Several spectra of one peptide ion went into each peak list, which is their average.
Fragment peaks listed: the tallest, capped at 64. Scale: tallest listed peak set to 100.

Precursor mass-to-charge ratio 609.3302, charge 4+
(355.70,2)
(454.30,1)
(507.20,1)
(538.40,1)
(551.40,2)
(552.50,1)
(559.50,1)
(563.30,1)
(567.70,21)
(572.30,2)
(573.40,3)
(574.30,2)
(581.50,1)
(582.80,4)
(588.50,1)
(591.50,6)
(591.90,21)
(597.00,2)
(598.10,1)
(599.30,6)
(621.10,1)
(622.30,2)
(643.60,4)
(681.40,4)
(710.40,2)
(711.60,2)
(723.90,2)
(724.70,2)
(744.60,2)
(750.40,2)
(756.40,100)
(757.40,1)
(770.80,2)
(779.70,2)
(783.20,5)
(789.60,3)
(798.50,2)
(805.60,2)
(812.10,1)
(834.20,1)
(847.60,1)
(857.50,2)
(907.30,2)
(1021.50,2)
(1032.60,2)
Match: APPQLDVRPQGAFSLFHGNVVGK
Match confidence: secure
Calculated monoisotopic mass: 2433.2917 Da
Bond coverage: 7 of 22
Protein's organism: Schizosaccharomyces pombe
Order not shown by the fragments: A1-P2, P3-L5, V7-L15, G18-V21, G22-K23
Ions assigned: y6 (573.40), b6 (622.30), y18+++ (643.60), y7 (710.40), b21+++ (744.60), y21+++ (756.40), b15++ (789.60), y17++ (907.30)

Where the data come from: In terms of species, the sample is from Schizosaccharomyces pombe. MS/MS fragmentation: CID. Fragment masses are of low resolution, good to about 0.5 m/z.